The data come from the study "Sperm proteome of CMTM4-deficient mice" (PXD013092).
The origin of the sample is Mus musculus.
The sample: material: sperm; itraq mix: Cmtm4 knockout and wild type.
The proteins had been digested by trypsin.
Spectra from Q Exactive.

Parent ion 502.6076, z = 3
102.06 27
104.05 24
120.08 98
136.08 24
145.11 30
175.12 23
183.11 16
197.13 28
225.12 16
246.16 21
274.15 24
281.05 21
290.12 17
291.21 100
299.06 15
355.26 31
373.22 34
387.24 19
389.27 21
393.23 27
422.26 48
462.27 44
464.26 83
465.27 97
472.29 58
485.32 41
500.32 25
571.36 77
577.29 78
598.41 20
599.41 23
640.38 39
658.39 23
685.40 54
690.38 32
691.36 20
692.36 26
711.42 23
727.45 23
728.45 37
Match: (itraq4)-EVVVNMLN(deam)SLSR - 0.99
Mods: an iTRAQ 4-plex tag on the N-terminus and deamidation on N8
Formula: C61[13C]3H112N17[15N]O21S
Calculated monoisotopic mass: 1504.8041 Da
Precursor mass error: -2.1 ppm
Share of listed intensity explained: 35%
Source protein: Sperm microtubule inner protein 6 (SPMIP6, Q2MH31)
Observed mass: 1504.801 Da
Stretches of unproven order: S9-S11
Annotated peaks:
102.06 27 immonium E
104.05 24 immonium M
120.08 98 none
136.08 24 none
145.11 30 intact tag
175.12 23 y1
183.11 16 none
197.13 28 none
225.12 16 none
246.16 21 a1
274.15 24 b1
281.05 21 none
290.12 17 none
291.21 100 none
299.06 15 none
355.26 31 none
373.22 34 b2
387.24 19 none
389.27 21 none
393.23 27 none
422.26 48 none
462.27 44 y4
464.26 83 none
465.27 97 none
472.29 58 b3
485.32 41 none
500.32 25 none
571.36 77 b4
577.29 78 y5
598.41 20 none
599.41 23 none
640.38 39 none
658.39 23 none
685.40 54 b5
690.38 32 y6
691.36 20 none
692.36 26 none
711.42 23 none
727.45 23 none
728.45 37 none